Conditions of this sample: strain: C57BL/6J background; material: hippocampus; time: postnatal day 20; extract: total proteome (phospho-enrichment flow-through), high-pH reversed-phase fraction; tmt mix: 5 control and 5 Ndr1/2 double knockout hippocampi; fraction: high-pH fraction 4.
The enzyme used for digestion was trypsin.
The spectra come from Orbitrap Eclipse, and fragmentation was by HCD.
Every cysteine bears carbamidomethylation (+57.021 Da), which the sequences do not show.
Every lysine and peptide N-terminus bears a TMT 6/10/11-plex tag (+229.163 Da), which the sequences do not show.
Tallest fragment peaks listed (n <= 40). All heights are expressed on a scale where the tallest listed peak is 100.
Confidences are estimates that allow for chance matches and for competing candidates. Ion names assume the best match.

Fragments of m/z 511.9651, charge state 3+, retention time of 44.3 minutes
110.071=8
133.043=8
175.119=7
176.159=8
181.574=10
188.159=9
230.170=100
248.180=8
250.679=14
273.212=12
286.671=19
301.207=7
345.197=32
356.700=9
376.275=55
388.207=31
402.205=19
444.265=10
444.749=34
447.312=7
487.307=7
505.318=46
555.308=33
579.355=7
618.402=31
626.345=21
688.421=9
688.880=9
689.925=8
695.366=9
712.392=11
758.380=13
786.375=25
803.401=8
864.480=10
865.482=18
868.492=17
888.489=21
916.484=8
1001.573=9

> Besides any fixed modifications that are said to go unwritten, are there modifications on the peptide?
No modification to report.

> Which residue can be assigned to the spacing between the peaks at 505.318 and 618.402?
The gap is 113.084, which matches leucine or isoleucine (L/I), residue mass 113.084.

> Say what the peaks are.
133.043 (imm(C(cam))), 230.170 (tag ion), 273.212 (a1), 286.671 (b3++), 301.207 (b1), 376.275 (y1), 402.205 (b5++), 487.307 (y2-H2O), 505.318 (y2), 555.308 (b3-NH3), 618.402 (y3), 626.345 (b4-NH3), 786.375 (b5-NH3), 803.401 (b5), 888.489 (a6), 916.484 (b6)

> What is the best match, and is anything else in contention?
- ARDACIIEK (prob. 99%)

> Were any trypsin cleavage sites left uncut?
Cleavage was missed after R2, for a total of 1.